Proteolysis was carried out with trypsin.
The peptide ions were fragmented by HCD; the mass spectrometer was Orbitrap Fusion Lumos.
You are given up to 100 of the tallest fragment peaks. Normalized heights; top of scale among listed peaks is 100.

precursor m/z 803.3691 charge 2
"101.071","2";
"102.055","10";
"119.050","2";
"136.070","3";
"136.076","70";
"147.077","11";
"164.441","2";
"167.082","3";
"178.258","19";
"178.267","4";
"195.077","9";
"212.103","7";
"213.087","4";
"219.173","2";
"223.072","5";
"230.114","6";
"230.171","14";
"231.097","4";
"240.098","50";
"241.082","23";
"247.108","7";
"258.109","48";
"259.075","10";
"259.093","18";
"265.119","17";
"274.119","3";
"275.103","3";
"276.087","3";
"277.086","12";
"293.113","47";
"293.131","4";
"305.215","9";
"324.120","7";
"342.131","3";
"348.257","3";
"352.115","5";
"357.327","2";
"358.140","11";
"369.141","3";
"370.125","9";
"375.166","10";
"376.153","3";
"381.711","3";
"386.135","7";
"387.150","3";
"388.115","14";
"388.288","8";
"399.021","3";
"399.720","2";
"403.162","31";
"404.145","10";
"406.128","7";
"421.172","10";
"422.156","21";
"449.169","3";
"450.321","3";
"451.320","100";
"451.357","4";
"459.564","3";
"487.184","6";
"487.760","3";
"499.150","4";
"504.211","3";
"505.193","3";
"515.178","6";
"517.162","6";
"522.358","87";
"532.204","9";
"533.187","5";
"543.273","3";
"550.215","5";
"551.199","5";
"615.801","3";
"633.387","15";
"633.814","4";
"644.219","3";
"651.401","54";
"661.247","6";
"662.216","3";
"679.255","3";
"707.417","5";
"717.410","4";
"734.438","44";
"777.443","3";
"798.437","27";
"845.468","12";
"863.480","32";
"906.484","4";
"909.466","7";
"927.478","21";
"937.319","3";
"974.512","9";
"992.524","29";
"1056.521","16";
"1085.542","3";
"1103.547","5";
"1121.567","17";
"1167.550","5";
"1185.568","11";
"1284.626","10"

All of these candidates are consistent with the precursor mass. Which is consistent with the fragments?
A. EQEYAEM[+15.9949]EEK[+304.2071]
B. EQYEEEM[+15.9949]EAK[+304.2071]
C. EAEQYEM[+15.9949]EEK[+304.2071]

The peptide is EQYEEEM[+15.9949]EAK[+304.2071] (B). b and y ions matched to peaks: 5 for A, 11 for B and 1 for C.

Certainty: 99%
Annotation:
- y1+, 451.320
- y2+, 522.358
- y3+, 651.401
- y4+, 798.437
- y5+, 927.478
- y6+, 1056.521
- y7+, 1185.568
- b2+, 258.109
- b3+, 421.172
- b4+, 550.215
- b5+, 679.255
- y3-H2O+, 633.387
- y4-CH4SO+, 734.438
- y5-CH4SO+, 863.480
- y5-H2O+, 909.466
- y6-CH4SO+, 992.524
- y7-CH4SO+, 1121.567
- y7-H2O+, 1167.550
- y8-CH4SO+, 1284.626
- b2-H2O+, 240.098
- b2-NH3+, 241.082
- b3-H2O+, 403.162
- b3-NH3+, 404.145
- b4-H2O+, 532.204
- b4-NH3+, 533.187
- b5-H2O+, 661.247
- b7-H2O+, 937.319
- a1+, 102.055
- a2+, 230.114
- internal EE-CO, 231.097
- internal EM[+15.9949]-H2O, 259.075
- internal EE, 259.093
- internal YE-CO, 265.119
- internal YE-H2O, 275.103
- internal EM[+15.9949], 277.086
- internal YE, 293.113
- internal EEM[+15.9949]-H2O, 388.115
- internal EEM[+15.9949], 406.128
- internal YEE, 422.156
- internal YEEE, 551.199
- Q immonium, 101.071
- Y immonium, 136.076
- whole tag, 305.215